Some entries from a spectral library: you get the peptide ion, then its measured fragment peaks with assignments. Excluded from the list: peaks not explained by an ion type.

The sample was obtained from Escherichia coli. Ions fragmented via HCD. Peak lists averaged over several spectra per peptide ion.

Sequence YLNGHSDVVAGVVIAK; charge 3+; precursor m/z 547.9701
	129.1023 (I=267) y1-H2O
	130.0863 (I=72) y1-NH3
	136.0756 (I=999) Y immonium
	143.1177 (I=54) internal VA-CO
	147.1127 (I=135) y1
	171.1126 (I=57) internal VA
	200.1392 (I=76) y2-H2O
	201.1231 (I=44) y2-NH3
	218.1497 (I=219) y2
	249.1595 (I=350) a2
	256.1652 (I=112) internal GVV
	277.1542 (I=73) b2
	309.1300 (I=52) internal NGH
	331.2335 (I=184) y3
	412.2909 (I=43) y4-H2O
	430.3019 (I=125) y4
	586.3918 (I=230) y6
	589.3300 (I=176) y12-NH3++
	657.4286 (I=318) y7
	756.4973 (I=73) y8
	787.3360 (I=168) b7
	858.4090 (I=61) a8
	886.4047 (I=224) b8
	985.4708 (I=36) b9
Reliability: 99%

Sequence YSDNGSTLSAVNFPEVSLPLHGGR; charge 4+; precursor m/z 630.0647
	175.1189 (I=81) y1
	187.1440 (I=53) internal TL-CO
	199.1077 (I=235) internal PE-CO
	214.1184 (I=156) internal VN
	215.1390 (I=59) internal TL
	223.1076 (I=81) a2
	227.1025 (I=520) internal PE
	234.1236 (I=231) internal NF-CO
	251.1023 (I=57) b2
	258.1447 (I=27) internal SAV
	262.1183 (I=59) internal NF
	285.1555 (I=63) internal AVN
	289.1616 (I=191) y3
	318.6823 (I=56) y6++
	326.1708 (I=212) internal PEV
	372.1878 (I=33) internal SAVN
	374.1708 (I=35) internal FPE
	413.2026 (I=90) internal PEVS
	426.2204 (I=163) y4
	539.3046 (I=54) y5
	581.3219 (I=227) y11++
	636.3571 (I=999) y6
	707.2619 (I=72) b7-H2O
	725.2725 (I=55) b7
	749.4416 (I=156) y7
	836.4732 (I=511) y8
	907.3782 (I=77) b9-H2O
	935.5414 (I=289) y9
	1064.5834 (I=151) y10
	1161.6368 (I=339) y11
Reliability: 99%

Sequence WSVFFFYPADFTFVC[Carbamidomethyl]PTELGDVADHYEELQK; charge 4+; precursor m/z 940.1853
	120.0811 (I=999) F immonium
	129.1025 (I=123) y1-H2O
	133.0433 (I=185) C(cam) immonium
	136.0759 (I=210) Y immonium
	147.1130 (I=99) y1
	159.0919 (I=165) W immonium
	169.0974 (I=76) internal PA
	181.0974 (I=64) internal PT-H2O
	199.1080 (I=79) internal PT
	256.1083 (I=125) b2-H2O
	257.1609 (I=64) y2-H2O
	258.1449 (I=104) y2-NH3
	260.1066 (I=81) internal VC[Carbamidomethyl]
	267.1493 (I=78) internal FF-CO
	274.1188 (I=73) b2
	275.1716 (I=84) y2
	284.1241 (I=348) internal PAD
	295.1443 (I=142) internal FF
	310.1398 (I=102) internal PTE-H2O
	328.1501 (I=128) internal PTE
	355.1766 (I=151) b3-H2O
	359.1386 (I=70) internal C[Carbamidomethyl]PT
	388.2555 (I=88) y3
	431.1926 (I=96) internal PADF
	441.2355 (I=64) internal PTEL
	442.2122 (I=77) internal FFF
	447.1875 (I=77) internal YPAD
	488.1812 (I=87) internal C[Carbamidomethyl]PTE
	517.2985 (I=77) y4
	532.2407 (I=77) internal PADFT
	613.2837 (I=84) internal PTELGD
	646.3413 (I=71) y5
	668.6393 (I=64) y17+++
	679.3088 (I=69) internal PADFTF
	702.3265 (I=74) y12++
	758.8676 (I=78) y13++
	809.4053 (I=95) y6
	814.3894 (I=95) b6
	873.9116 (I=83) y15++
	922.4391 (I=495) y16++
	946.4634 (I=158) y7
	959.4469 (I=76) b7-H2O
	977.4548 (I=80) b7
	993.9471 (I=92) y17-NH3++
	1002.4558 (I=278) y17++
	1051.9886 (I=76) y18++
	1061.4911 (I=94) y8
	1132.5266 (I=165) y9
	1231.5945 (I=103) y10
	1403.6439 (I=230) y12
	1516.7263 (I=101) y13
	1843.8684 (I=80) y16
Reliability: 99%

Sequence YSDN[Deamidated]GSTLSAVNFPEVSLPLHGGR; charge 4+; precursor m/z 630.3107
	175.1190 (I=45) y1
	199.1076 (I=169) internal PE-CO
	213.6138 (I=39) y4++
	214.1183 (I=135) internal VN
	215.1391 (I=33) internal TL
	223.1076 (I=96) a2
	227.1024 (I=394) internal PE
	234.1235 (I=197) internal NF-CO
	251.1023 (I=71) b2
	262.1184 (I=55) internal NF
	285.1558 (I=54) internal AVN
	289.1616 (I=158) y3
	318.6822 (I=106) y6++
	326.1709 (I=180) internal PEV
	372.1884 (I=36) internal SAVN
	387.8837 (I=192) y11+++
	413.2011 (I=79) internal PEVS
	418.7403 (I=36) y8++
	426.2208 (I=143) y4
	468.2752 (I=97) y9++
	532.7960 (I=63) y10++
	539.3058 (I=50) y5
	581.3222 (I=710) y11++
	607.1976 (I=38) b6-H2O
	636.3573 (I=999) y6
	654.8562 (I=146) y12++
	708.2457 (I=102) b7-H2O
	711.8781 (I=54) y13++
	726.2553 (I=79) b7
	749.4415 (I=160) y7
	836.4731 (I=542) y8
	839.3351 (I=41) b8
	908.3602 (I=92) b9-H2O
	935.5418 (I=306) y9
	979.3978 (I=73) b10-H2O
	997.4071 (I=74) b10
	1064.5842 (I=157) y10
	1161.6367 (I=410) y11
Reliability: 99%